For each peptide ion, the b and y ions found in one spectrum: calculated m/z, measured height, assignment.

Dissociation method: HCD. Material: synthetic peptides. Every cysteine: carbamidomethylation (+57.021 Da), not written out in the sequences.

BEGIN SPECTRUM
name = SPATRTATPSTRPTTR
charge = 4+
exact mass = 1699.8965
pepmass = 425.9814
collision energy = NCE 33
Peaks
(175.119,0.031) (y1+)
(185.092,0.046) (b2+)
(305.838,0.032) (y8+++)
(366.212,0.012) (y6++)
(409.728,0.035) (y7++)
(448.916,0.009) (y12+++)
(458.254,0.213) (y8++)
(474.267,0.043) (y4+)
(482.599,0.205) (y13+++)
(506.278,1.000) (y14+++)
(508.778,0.028) (y9++)
(509.602,0.014) (b15+++)
(538.629,0.365) (y15+++)
(544.296,0.025) (y10++)
(594.820,0.032) (y11++)
END SPECTRUM

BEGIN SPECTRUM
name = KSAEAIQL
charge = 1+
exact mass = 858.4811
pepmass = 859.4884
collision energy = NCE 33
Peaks
(260.160,0.239) (y2+)
(287.171,0.225) (b3+)
(416.214,0.395) (b4+)
(487.251,1.000) (b5+)
(600.335,0.956) (b6+)
(728.394,0.335) (b7+)
END SPECTRUM

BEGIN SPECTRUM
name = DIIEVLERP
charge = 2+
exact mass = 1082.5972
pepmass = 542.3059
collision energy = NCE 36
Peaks
(116.071,0.129) (y1+)
(229.118,0.584) (b2+)
(257.653,0.008) (y4++)
(272.172,0.155) (y2+)
(342.202,0.232) (b3+)
(401.214,0.174) (y3+)
(428.250,0.012) (y7++)
(471.245,0.108) (b4+)
(514.298,0.460) (y4+)
(570.313,0.027) (b5+)
(613.367,0.793) (y5+)
(742.409,1.000) (y6+)
(855.493,0.663) (y7+)
(968.541,0.038) (b8+)
END SPECTRUM

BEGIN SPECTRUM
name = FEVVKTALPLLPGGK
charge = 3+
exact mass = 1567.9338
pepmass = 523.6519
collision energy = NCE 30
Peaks
(147.113,0.070) (y1+)
(179.608,0.031) (y4++)
(204.134,0.056) (y2+)
(236.150,0.013) (y5++)
(261.156,0.076) (y3+)
(277.118,0.433) (b2+)
(341.218,0.929) (y7++)
(358.208,1.000) (y4+)
(376.187,0.163) (b3+)
(388.221,0.017) (b7++)
(444.763,0.020) (b8++)
(471.293,0.309) (y5+)
(475.255,0.087) (b4+)
(493.289,0.048) (b9++)
(547.850,0.105) (y11++)
(584.377,0.189) (y6+)
(646.919,0.151) (y13++)
(681.429,0.756) (y7+)
(704.398,0.029) (b6+)
(711.440,0.082) (y14++)
(775.435,0.194) (b7+)
(794.513,0.045) (y8+)
(865.551,0.050) (y9+)
(888.519,0.191) (b8+)
(966.598,0.089) (y10+)
(1098.656,0.045) (b10+)
END SPECTRUM

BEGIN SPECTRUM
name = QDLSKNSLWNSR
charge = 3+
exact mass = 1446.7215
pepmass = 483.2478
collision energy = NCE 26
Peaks
(175.119,0.023) (y1+)
(244.093,0.057) (b2+)
(262.151,0.045) (y2+)
(281.640,0.055) (y4++)
(338.182,0.025) (y5++)
(357.177,0.007) (b3+)
(376.194,0.332) (y3+)
(502.767,0.034) (y8++)
(546.283,0.160) (y9++)
(562.273,1.000) (y4+)
(602.825,0.107) (y10++)
(660.339,0.138) (y11++)
(675.357,0.087) (y5+)
(762.389,0.089) (y6+)
(773.379,0.009) (b7+)
(876.432,0.058) (y7+)
END SPECTRUM

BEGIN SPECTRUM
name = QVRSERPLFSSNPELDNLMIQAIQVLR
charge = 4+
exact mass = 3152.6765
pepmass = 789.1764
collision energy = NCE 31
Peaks
(175.119,0.293) (y1+)
(228.134,0.101) (b2+)
(285.159,0.053) (b7+++)
(288.203,0.152) (y2+)
(387.271,0.200) (y3+)
(414.259,0.066) (y7++)
(470.801,0.064) (y8++)
(515.330,0.326) (y4+)
(543.278,0.113) (b14+++)
(628.414,0.461) (y5+)
(657.329,0.090) (b17+++)
(695.024,0.692) (b18+++)
(699.451,0.628) (y6+)
(701.365,0.907) (b12++)
(814.413,0.833) (b14++)
(827.510,0.950) (y7+)
(842.764,0.102) (b22+++)
(870.955,0.218) (b15++)
(880.458,0.083) (b23+++)
(928.469,0.532) (b16++)
(940.594,0.694) (y8+)
(985.490,1.000) (b17++)
(1042.032,0.527) (b18++)
(1071.634,0.560) (y9+)
(1107.552,0.537) (b19++)
(1164.094,0.136) (b20++)
(1263.642,0.097) (b22++)
END SPECTRUM

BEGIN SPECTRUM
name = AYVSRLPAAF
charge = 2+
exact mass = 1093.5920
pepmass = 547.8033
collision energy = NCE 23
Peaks
(166.086,0.593) (y1+)
(235.108,0.690) (b2+)
(237.123,0.357) (y2+)
(289.158,0.028) (b5++)
(308.160,0.012) (y3+)
(334.176,0.171) (b3+)
(345.700,0.024) (b6++)
(394.227,0.059) (b7++)
(405.213,0.403) (y4+)
(421.208,0.031) (b4+)
(429.745,0.167) (b8++)
(430.753,0.170) (y8++)
(465.264,0.510) (b9++)
(512.285,0.073) (y9++)
(518.297,0.088) (y5+)
(577.309,0.122) (b5+)
(674.398,0.077) (y6+)
(690.393,0.490) (b6+)
(761.430,0.699) (y7+)
(787.446,0.018) (b7+)
(858.483,0.457) (b8+)
(860.499,1.000) (y8+)
(929.520,0.653) (b9+)
(1023.562,0.015) (y9+)
END SPECTRUM

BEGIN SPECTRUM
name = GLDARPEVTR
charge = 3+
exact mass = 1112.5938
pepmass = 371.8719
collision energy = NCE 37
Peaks
(171.113,0.155) (b2+)
(175.119,0.546) (y1+)
(276.167,0.081) (y2+)
(286.140,0.012) (b3+)
(301.169,0.218) (y5++)
(375.235,0.254) (y3+)
(379.219,0.060) (y6++)
(414.738,1.000) (y7++)
(419.725,0.012) (b8++)
(470.248,0.003) (b9++)
(472.251,0.495) (y8++)
(504.278,0.161) (y4+)
(601.330,0.969) (y5+)
(610.331,0.021) (b6+)
END SPECTRUM

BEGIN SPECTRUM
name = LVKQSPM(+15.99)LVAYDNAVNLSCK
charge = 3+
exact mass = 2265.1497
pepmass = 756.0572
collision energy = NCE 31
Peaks
(147.113,0.234) (y1+)
(213.160,0.414) (b2+)
(307.143,0.334) (y2+)
(394.175,0.472) (y3+)
(400.720,0.686) (b7++)
(457.262,0.556) (b8++)
(469.313,0.087) (b4+)
(506.797,0.228) (b9++)
(507.260,0.213) (y4+)
(542.315,0.099) (b10++)
(556.345,0.193) (b5+)
(592.274,0.089) (y10++)
(621.302,1.000) (y5+)
(720.371,0.591) (y6+)
(773.900,0.104) (b14++)
(791.408,0.339) (y7+)
(800.433,0.538) (b7+)
(905.451,0.538) (y8+)
(913.518,0.339) (b8+)
(1012.586,0.148) (b9+)
(1020.478,0.734) (y9+)
(1027.506,0.138) (y18++)
(1083.623,0.182) (b10+)
(1183.541,0.608) (y10+)
(1254.578,0.949) (y11+)
(1353.647,0.087) (y12+)
END SPECTRUM